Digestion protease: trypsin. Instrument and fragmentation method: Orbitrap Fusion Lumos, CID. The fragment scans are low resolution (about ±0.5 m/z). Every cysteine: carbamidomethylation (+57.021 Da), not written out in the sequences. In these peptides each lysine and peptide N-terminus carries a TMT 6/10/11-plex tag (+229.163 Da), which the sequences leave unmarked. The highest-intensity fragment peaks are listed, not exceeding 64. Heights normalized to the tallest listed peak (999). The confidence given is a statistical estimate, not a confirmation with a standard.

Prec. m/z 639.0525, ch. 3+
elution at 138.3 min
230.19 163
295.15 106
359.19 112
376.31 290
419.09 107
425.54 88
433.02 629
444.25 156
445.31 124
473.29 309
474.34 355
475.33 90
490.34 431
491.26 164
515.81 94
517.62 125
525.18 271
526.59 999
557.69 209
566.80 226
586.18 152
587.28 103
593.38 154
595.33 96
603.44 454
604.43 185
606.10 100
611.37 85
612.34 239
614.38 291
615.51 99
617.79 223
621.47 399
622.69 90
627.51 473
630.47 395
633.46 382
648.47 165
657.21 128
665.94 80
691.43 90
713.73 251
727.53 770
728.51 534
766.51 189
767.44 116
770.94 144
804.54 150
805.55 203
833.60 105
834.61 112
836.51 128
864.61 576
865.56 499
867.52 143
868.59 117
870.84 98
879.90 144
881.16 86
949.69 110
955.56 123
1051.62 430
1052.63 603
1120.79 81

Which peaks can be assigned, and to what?
376.31 = y1 | 490.34 = y2 | 603.44 = y3 | 766.51 = y4 | 867.52 = y5 | 1051.62 = y7 | 526.59 = y7^2 | 595.33 = y8^2 | 614.38 = b4 | 727.53 = b5 | 864.61 = b6 | 433.02 = b6^2 | 657.21 = b10^2 | 713.73 = b11^2 | 770.94 = b12^2 | 515.81 = b8-H2O^2 | 473.29 = a3 or y2-NH3 | 525.18 = b8^2 or y12^3 | 633.46 = p-H2O^3 | 491.26 = y2 iso1 | 604.43 = y3 iso1 | 615.51 = b4 iso1 | 767.44 = y4 iso1

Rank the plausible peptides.
1. ISAILHPSTYLNK	0.99

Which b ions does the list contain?
b4, b5, b6, b10, b11 and b12.